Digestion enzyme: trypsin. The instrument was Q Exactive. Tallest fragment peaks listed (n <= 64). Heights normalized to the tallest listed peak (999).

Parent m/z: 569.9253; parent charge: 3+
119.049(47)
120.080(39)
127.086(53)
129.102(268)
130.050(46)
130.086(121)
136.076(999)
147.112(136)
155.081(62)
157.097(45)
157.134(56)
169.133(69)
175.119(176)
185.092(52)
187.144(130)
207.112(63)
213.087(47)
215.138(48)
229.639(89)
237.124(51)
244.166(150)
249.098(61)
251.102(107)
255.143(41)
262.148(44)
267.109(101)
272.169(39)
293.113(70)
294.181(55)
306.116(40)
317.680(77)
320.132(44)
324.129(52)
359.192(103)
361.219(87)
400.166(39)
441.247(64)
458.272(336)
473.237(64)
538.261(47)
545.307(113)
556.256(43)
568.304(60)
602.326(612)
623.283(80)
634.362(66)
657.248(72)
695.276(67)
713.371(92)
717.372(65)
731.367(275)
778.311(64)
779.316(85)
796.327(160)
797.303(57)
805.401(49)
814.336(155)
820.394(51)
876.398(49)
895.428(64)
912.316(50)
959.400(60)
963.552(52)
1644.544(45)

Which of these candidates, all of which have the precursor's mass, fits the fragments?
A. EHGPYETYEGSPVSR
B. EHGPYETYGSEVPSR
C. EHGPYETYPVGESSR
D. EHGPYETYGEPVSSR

Pick A, EHGPYETYEGSPVSR.

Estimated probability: 0.99
Peaks accounted for: {"y1": 175.119, "y2": 262.148, "y3": 361.219, "y4": 458.272, "y4++": 229.639, "y5": 545.307, "y6": 602.326, "y7": 731.367, "b2": 267.109, "b3": 324.129, "b7": 814.336, "y4-NH3": 441.247, "b2-H2O": 249.098, "b3-H2O": 306.116, "b6-H2O": 695.276, "b7-H2O": 796.327, "internal GP-CO": 127.086, "internal GP": 155.081, "internal SP-CO": 157.097, "internal SP": 185.092, "internal YE": 293.113, "imm Y": 136.076}